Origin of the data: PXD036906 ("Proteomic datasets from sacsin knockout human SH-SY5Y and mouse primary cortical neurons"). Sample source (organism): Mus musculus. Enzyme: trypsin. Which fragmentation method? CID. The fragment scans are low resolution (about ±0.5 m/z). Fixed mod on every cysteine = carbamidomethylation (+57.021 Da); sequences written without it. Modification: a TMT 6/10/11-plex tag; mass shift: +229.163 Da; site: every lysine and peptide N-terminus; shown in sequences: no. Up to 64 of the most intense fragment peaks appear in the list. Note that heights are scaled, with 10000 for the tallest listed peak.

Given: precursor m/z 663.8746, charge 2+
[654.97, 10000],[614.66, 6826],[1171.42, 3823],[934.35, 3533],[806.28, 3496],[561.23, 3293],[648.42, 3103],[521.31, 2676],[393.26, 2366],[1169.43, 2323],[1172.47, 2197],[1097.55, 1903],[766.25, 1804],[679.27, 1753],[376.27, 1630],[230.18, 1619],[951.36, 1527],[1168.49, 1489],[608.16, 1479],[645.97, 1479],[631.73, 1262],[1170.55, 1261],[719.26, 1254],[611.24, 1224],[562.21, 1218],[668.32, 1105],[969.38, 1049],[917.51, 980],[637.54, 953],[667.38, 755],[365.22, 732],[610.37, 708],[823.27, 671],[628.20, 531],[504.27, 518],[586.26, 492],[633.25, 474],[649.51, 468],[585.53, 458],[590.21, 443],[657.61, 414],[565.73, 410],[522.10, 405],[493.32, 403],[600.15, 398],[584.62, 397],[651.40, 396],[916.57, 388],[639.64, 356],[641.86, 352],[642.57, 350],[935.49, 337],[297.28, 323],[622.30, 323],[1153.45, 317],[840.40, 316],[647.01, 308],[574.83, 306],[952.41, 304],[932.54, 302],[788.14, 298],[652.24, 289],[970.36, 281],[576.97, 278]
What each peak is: 365.22 a1 | 376.27 y1 | 393.26 b1 | 493.32 a2 | 521.31 b2 | 561.23 y3 | 562.21 y3 13C | 590.21 b3-H2O | 608.16 b3 | 648.42 y4 | 649.51 y4 13C | 654.97 prec-H2O++ | 679.27 b4 | 719.26 y5 | 766.25 b5 | 806.28 y6 | 823.27 b6 | 917.51 y7-NH3 | 934.35 y7 | 935.49 y7 13C | 951.36 b7 | 952.41 b7 13C
Proposed sequence: YQSASGQK (confidence 99%)
Mass error: +0.1 ppm
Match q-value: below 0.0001
Protein: Tetratricopeptide repeat protein 5 (Ttc5, Q99LG4)
Position in protein: 309-316
Taxon: Mus musculus
Neutral mass: 1325.735 Da
Residues the ladder does not order: none